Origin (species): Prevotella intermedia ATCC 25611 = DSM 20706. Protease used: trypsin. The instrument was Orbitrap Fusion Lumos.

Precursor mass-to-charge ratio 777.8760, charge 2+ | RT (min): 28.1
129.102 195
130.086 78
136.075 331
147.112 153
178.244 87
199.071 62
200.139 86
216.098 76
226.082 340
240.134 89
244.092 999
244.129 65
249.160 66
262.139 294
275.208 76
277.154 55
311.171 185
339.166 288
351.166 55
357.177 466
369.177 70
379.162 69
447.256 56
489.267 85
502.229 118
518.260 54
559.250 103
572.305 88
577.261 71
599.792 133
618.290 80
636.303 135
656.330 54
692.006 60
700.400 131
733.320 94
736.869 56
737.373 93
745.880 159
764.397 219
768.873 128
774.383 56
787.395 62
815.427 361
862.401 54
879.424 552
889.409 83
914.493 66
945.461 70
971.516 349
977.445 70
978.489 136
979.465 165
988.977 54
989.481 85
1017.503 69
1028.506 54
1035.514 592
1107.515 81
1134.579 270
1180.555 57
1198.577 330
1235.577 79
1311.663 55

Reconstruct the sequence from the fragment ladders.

Converting the precursor at m/z 777.8760 (2+) to neutral mass gives 1553.737 Da.

y series, C-terminal end first, starting from the mass of water plus a proton (19.018):
y1 147.112: +128.094 = K
y2 262.139: +115.027 = D
y4 489.267: +227.128 = a gap (could be A + R, or L/I + N, or Q + V, in either order)
y5 636.303: +147.036 = M(+15.99)
y6 764.397: +128.094 = K
y7 879.424: +115.027 = possibly D
y8 978.489: +99.065 = V
y9 1035.514: +57.025 = G
y10 1198.577: +163.063 = Y
y11 1311.663: +113.086 = L/I
Delta mass, final y ion to intact peptide (MH+): 243.08 = a gap (could be D + Q, or E + N, or G + W, in either order)

b series, read from the N-terminus, starting from a proton (1.007):
b2 244.092: +243.085 = a gap (could be D + Q, or E + N, or G + W, in either order)
b3 357.177: +113.085 = L/I
b5 577.261: +220.084 = a gap (could be G + Y, in either order)

From these steps alone: [243.085]LYGV[115.027]KM(ox)[227.128]DK. Leu and Ile weigh the same, so both are written L.

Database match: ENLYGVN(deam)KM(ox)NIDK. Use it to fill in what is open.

EN accounts for the 243.085 gap (calc. 243.086).
N(deam) accounts for the 115.027 gap (calc. 115.027).
NI accounts for the 227.128 gap (calc. 227.127).
The peptide's calculated mass is 1553.740 Da.

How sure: 99%
Peak annotations: 147.112 y1+ +K; 262.139 y2+ +D; 489.267 y4+ +NI; 636.303 y5+ +M(ox); 764.397 y6+ +K; 879.424 y7+ +N(deam); 978.489 y8+ +V; 1035.514 y9+ +G; 518.260 y9++; 1198.577 y10+ +Y; 599.792 y10++; 1311.663 y11+ +L; 656.330 y11++; 244.092 b2+ +EN; 357.177 b3+ +L; 577.261 b5+ +YG; 129.102 y1-H2O+; 130.086 y1-NH3+; 244.129 y2-H2O+; 572.305 y5-CH4SO+; 618.290 y5-H2O+; 700.400 y6-CH4SO+; 815.427 y7-CH4SO+; 862.401 y7-NH3+; 914.493 y8-CH4SO+; 971.516 y9-CH4SO+; 1017.503 y9-H2O+; 1134.579 y10-CH4SO+; 226.082 b2-H2O+; 339.166 b3-H2O+; 502.229 b4-H2O+; 559.250 b5-H2O+; 216.098 a2+; 745.880 p-CH4SO++; 768.873 p-H2O++; 249.160 internal-LY-CO; 277.154 internal-LY; 136.075 immonium Y